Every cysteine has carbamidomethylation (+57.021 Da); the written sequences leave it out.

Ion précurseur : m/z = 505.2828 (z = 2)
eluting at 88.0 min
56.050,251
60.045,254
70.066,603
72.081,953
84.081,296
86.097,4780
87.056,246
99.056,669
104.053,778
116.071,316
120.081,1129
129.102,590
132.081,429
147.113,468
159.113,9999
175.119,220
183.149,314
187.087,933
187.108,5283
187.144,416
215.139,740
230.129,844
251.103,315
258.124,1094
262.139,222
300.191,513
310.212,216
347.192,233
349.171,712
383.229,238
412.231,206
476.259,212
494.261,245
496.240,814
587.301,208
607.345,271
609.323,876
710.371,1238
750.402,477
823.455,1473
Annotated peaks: 147.11 y1, 262.14 y2, 349.17 y3, 496.24 y4, 609.32 y5, 710.37 y6, 823.46 y7, 412.23 y7^2+, 187.11 b2, 300.19 b3, 129.10 y1-H2O, 383.23 b4-H2O, 60.05 a1, 159.11 a2, 187.14 internal LT-CO, 215.14 internal LT, 72.08 V immonium, 84.08 K-NH3 immonium, 86.10 L/I immonium, 120.08 F immonium
Best candidate: SVLTLFSDK
Probability: 0.99
Not ruled out: -
Modified residues: none
Chemical formula: C46H76N10O15
Calculated mass: 1008.5492 Da
Precursor mass error: +1.9 ppm
Explained intensity: 78%
From protein: Vacuolar protein (CNAG_01314, J9VKQ6)
Residues: 363-371

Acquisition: The sample was obtained from Cryptococcus neoformans VNI. Experimental condition: strain: clinical isolate 2807 (VNI); material: cytoplasmic protein extract of yeast cells; medium: minimal medium. Proteolysis was carried out with trypsin. For these measurements the instrument was Q Exactive HF.